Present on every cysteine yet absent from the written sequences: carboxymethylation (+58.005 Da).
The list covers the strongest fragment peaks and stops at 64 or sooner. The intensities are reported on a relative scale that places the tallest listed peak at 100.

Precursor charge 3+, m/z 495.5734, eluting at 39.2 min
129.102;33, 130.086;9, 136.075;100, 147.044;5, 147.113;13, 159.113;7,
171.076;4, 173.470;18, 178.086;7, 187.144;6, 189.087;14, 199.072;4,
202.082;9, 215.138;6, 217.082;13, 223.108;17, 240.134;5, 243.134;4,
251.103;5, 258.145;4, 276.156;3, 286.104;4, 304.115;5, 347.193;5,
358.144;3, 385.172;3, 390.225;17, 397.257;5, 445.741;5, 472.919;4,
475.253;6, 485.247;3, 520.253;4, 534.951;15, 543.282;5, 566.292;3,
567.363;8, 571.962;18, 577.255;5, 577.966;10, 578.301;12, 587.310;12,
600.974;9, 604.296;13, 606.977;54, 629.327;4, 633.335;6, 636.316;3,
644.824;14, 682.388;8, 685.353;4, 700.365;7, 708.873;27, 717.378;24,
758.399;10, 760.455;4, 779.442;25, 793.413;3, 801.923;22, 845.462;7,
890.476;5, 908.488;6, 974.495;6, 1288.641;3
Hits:
1. SNCTIEPDAVHIK, probability 0.99
Molecular formula: C62H101N17O23S
Calculated mass: 1483.6977 Da
Precursor mass error: +0.5 ppm
Explained intensity: 20%
Backbone bonds with an ion: 7 of 12
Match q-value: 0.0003
Precursor neutral mass: 1483.698 Da
Order taken from the database: S1-N2, C3-I5, A9-V10, H11-I12
Annotated peaks: 129.102 is y1-H2O | 130.086 is y1-NH3 | 147.113 is y1 | 202.082 is b2 | 390.225 is y7²⁺ | 397.257 is y3 | 445.741 is y8-H2O²⁺ | 567.363 is y5 | 682.388 is y6 | 779.442 is y7 | 890.476 is y8-H2O | 908.488 is y8

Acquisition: The sample comes from Sus scrofa. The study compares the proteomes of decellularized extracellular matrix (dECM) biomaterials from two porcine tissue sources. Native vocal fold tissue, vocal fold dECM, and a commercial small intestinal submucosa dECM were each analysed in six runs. Vocal fold dECM made by NaCl lysis, nuclease and isopropanol washes, then cryomilling. Lysates run as a single stacking gel band, reduced with DTT, alkylated with iodoacetic acid, trypsin digested. Nano-LC C18 3 h gradient, Orbitrap Fusion, HCD top speed. Experimental condition: material: vocal fold; treatment: native (not decellularized). The proteins had been digested by trypsin. Instrument | Orbitrap Fusion.